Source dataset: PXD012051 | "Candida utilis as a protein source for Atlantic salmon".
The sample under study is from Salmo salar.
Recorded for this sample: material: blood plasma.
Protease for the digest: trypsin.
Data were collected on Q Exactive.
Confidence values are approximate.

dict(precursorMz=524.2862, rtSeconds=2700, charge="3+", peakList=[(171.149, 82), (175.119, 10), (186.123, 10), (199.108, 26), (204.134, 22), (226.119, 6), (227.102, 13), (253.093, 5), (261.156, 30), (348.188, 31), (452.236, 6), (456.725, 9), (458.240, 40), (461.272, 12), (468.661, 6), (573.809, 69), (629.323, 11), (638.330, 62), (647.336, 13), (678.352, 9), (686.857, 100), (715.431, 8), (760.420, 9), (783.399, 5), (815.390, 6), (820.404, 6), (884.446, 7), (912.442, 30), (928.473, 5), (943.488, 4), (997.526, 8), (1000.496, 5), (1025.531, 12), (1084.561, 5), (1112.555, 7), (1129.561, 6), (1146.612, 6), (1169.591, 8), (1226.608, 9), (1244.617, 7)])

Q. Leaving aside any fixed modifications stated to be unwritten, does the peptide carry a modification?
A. No, nothing to report.

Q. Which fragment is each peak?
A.
204.134  y2 +GK
261.156  y3 +G
348.188  y4 +S
461.272  y5 +L
820.404  y8 +TEE
1146.612  y11 +GIR
573.809  y11(2+)
638.330  y12(2+) +E
686.857  y13(2+) +P
458.240  y13(3+)
186.123  y2-H2O
629.323  y12-H2O(2+)
647.336  b12-NH3(2+)
171.149  a2
199.108  int. PE-CO
227.102  int. PE

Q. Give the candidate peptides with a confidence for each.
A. VVPEGIRTEELSGGK, secure, 99%